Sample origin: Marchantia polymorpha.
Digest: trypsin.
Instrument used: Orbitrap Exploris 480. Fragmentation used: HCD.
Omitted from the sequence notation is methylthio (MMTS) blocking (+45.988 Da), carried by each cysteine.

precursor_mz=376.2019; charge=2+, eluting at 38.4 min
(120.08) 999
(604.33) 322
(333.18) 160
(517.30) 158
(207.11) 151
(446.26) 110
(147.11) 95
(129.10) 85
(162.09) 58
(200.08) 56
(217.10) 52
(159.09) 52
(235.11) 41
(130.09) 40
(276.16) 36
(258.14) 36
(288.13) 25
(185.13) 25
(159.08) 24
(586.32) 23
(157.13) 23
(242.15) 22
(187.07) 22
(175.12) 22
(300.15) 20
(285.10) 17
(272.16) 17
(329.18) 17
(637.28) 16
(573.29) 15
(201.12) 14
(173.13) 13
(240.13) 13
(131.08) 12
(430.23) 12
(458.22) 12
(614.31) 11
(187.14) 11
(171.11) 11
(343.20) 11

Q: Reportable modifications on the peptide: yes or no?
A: No.

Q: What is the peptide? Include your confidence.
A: FSALGEK
Estimated confidence: secure, 99%

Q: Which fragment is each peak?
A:
* 120.08 = Imm-F
* 129.10 = y1-H2O
* 130.09 = y1-NH3
* 131.08 = SA-CO internal
* 147.11 = y1
* 157.13 = AL-CO internal
* 159.08 = SA internal
* 171.11 = LG internal
* 185.13 = AL internal
* 187.07 = GE internal
* 207.11 = a2
* 217.10 = b2-H2O
* 235.11 = b2
* 242.15 = ALG internal
* 258.14 = y2-H2O
* 272.16 = SAL internal
* 276.16 = y2
* 288.13 = b3-H2O
* 300.15 = LGE internal
* 329.18 = SALG internal
* 333.18 = y3
* 446.26 = y4
* 517.30 = y5
* 586.32 = y6-H2O
* 604.33 = y6

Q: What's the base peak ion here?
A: m/z 120.08 corresponds to Imm-F, i.e. the immonium ion of phenylalanine.

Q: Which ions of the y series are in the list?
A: y1, y2, y3, y4, y5 and y6.